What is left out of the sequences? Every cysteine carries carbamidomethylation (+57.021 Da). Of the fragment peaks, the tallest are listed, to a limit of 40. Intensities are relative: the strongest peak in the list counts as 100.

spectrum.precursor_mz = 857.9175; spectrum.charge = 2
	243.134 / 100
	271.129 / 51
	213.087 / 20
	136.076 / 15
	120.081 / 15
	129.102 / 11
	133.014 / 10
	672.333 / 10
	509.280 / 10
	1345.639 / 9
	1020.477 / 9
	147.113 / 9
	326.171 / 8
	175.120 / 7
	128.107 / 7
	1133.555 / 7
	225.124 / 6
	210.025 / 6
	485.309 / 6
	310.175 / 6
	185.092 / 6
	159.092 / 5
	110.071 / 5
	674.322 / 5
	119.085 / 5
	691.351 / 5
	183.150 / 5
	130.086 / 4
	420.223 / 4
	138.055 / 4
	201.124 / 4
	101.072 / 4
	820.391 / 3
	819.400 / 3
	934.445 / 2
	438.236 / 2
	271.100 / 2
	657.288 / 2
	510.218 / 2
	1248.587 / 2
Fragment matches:
ion	m/z
immonium Q	101.07
immonium F	120.08
y1-H2O	129.10
y1-NH3	130.09
immonium Y	136.08
y1	147.11
PD-CO internal	185.09
LS internal	201.12
PD internal	213.09
a2	243.13
b2	271.13
y2	310.18
PDL internal	326.17
y3-H2O	420.22
y3	438.24
y5	672.33
y6	819.40
y8	1020.48
y9	1133.56
y10	1248.59
y11	1345.64
Candidates, best first:
1) (ac)-DLVPDLSNFYAQYK (confident, 99%)
Protein match: Succinate dehydrogenase [ubiquinone] iron-sulfur subunit, mitochondrial (SDHB, P21912)
Position in protein: 138-151
Organism: Homo sapiens
Neutral mass: 1713.820 Da
Order not shown by the fragments: D1-L2, S7-N8, Y10-A11

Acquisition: Species: Homo sapiens. Recorded for this sample: material: ejaculated spermatozoa. The digestion used trypsin. Fragment ions were generated by HCD.